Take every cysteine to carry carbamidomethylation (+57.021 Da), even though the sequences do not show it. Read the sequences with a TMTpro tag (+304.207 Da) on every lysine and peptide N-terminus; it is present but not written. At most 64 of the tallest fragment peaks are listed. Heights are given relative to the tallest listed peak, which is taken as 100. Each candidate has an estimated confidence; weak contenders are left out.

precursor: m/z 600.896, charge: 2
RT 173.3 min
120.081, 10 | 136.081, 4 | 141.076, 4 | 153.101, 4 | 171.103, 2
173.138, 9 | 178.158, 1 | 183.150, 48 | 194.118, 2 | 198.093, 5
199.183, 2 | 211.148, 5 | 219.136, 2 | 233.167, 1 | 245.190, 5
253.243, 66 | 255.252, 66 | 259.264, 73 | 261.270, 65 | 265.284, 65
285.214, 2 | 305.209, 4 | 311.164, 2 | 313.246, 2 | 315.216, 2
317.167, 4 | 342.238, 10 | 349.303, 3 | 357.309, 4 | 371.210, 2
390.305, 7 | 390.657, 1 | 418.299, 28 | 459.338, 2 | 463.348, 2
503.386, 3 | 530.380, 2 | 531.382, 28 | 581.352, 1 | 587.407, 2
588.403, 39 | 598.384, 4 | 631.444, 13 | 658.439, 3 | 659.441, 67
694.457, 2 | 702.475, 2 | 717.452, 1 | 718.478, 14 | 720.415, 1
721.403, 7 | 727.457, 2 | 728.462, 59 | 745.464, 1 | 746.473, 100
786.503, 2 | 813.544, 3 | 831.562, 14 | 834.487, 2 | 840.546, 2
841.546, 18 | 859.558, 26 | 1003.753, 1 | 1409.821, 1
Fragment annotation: 342.238 y3, 390.305 a1, 418.299 b1, 503.386 a2, 531.382 b2, 588.403 b3, 631.444 a4, 659.441 b4, 718.478 a5, 728.462 b5-H2O, 746.473 b5, 831.562 a6, 841.546 b6-H2O, 859.558 b6
Potential peptides:
* LLGASLPLL | 99%
Modified residues: only the fixed ones; Elemental formula: C51[13C]7H102N10[15N]2O14; Calculated mass: 1199.7814 Da; Intensity explained: 46%; Backbone bonds with an ion: 6 of 8; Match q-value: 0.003; From protein: Myb-binding protein 1A isoform X3 (Mybbp1a, A0A9J7GDD4); Measured neutral mass: 1199.777 Da; Peptide ends: one end was not made by the enzyme; Residues the ladder does not order: P7-L9

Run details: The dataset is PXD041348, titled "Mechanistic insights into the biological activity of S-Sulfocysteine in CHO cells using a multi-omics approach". The sample originates from Cricetulus griseus. Experimental condition: run type: fraction series; strain: CHO-K1 GS; material: cells; extract: tryptic peptides, high pH reversed-phase fraction; fraction: fraction 4. The proteins underwent trypsin digestion. MS/MS acquired on timsTOF Pro.